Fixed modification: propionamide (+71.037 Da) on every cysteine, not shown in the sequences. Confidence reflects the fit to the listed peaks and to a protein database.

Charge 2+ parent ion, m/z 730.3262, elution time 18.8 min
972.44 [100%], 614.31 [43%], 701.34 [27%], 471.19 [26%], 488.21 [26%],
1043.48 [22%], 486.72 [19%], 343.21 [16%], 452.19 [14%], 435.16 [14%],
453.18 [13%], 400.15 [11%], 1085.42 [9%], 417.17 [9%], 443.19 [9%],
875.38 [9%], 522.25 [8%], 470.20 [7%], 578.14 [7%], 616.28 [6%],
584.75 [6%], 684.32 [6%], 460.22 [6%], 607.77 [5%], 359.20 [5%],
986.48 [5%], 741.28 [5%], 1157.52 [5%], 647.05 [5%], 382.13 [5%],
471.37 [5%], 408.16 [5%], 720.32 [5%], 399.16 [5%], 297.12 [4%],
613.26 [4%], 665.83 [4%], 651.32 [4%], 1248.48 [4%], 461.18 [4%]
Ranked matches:
1) SSAGNAPCSPCPAR - 99%
Elemental formula: C57H94N20O21S2
Calculated mass: 1458.6344 Da
Mass error: +2.4 ppm
Measured neutral mass: 1458.638 Da
Peaks accounted for:
mz,ion
343.21,y3
614.31,y5
701.34,y6
875.38,y7
972.44,y8
486.72,y8^2
1043.48,y9
522.25,y9^2
1157.52,y10
607.77,y11^2
417.17,b5
488.21,b6
684.32,y6-NH3
399.16,b5-H2O
400.15,b5-NH3
470.20,b6-H2O
471.19,b6-NH3
460.22,a6

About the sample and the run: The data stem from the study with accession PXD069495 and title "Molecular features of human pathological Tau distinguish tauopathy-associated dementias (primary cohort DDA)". Organism(s): Homo sapiens. Conditions of this sample: material: cerebral cortex; clinical group: Alzheimer disease; extract: sarkosyl-insoluble fraction. Proteolytic enzyme: trypsin. The data come from timsTOF Pro.